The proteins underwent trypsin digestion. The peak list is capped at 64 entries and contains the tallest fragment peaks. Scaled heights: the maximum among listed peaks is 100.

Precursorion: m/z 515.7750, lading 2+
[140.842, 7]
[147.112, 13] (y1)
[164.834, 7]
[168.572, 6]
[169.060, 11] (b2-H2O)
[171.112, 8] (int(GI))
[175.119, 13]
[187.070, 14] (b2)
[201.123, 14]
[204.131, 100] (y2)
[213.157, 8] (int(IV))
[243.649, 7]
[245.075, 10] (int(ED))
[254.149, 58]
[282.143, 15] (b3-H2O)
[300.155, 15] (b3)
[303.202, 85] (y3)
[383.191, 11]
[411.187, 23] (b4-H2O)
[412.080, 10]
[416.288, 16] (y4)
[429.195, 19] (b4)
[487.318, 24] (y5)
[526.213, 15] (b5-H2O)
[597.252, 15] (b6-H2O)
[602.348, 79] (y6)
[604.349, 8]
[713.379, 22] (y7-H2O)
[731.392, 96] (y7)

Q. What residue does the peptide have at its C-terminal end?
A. Lysine, symbol K.

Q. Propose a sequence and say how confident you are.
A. EGIEDAIVGK, confident

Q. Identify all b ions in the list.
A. b2, b3 and b4.